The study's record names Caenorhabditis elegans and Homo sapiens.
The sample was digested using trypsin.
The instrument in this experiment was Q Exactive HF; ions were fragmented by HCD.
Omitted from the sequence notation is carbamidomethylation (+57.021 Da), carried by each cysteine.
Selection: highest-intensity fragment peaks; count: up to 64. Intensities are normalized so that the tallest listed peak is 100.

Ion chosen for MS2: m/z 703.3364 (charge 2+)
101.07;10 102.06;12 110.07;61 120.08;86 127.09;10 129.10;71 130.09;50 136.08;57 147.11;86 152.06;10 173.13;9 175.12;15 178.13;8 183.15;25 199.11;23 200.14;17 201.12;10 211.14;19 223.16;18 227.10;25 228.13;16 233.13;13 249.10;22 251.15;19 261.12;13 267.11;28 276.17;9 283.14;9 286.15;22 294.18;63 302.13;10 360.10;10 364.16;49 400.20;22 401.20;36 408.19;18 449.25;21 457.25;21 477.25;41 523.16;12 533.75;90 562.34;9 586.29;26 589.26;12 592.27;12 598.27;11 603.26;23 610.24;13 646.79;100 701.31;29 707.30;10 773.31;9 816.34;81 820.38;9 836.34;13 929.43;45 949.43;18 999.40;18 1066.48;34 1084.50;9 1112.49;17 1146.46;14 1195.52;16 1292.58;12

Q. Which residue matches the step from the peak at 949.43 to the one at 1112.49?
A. Delta = 163.06; match: tyrosine (Y) (residue mass 163.06).

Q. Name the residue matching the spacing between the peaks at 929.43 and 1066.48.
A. A gap of 137.05 fits histidine (H), residue mass 137.06.

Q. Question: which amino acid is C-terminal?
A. K, that is, lysine.

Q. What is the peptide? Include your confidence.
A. IPEHIN(+0.98)DEYFK [0.99]

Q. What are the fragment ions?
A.
102.06,Imm-E
110.07,Imm-H
120.08,Imm-F
129.10,y1-H2O+
130.09,y1-NH3+
136.08,Imm-Y
147.11,y1+
183.15,a2+
199.11,internal PE-CO
211.14,b2+
223.16,internal HI-CO
227.10,internal PE
249.10,internal EH-H2O
251.15,internal HI
267.11,internal EH
276.17,y2-H2O+
294.18,y2+
360.10,internal N(+0.98)DE
364.16,internal PEH
449.25,a4+
457.25,y3+
477.25,b4+
523.16,internal N(+0.98)DEY
533.75,y8++
586.29,y4+
589.26,y9-H2O++
592.27,internal PEHIN(+0.98)
598.27,y9++
646.79,y10++
701.31,y5+
707.30,internal PEHIN(+0.98)D
816.34,y6+
820.38,b7+
929.43,y7+
949.43,b8+
1066.48,y8+
1084.50,a9+
1112.49,b9+
1195.52,y9+
1292.58,y10+

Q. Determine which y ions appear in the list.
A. y1, y2, y3, y4, y5, y6, y7, y8, y9 and y10.

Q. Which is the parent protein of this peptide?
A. Large ribosomal subunit protein eL6 (rpl-6, P47991, Caenorhabditis elegans), residues 136 to 146.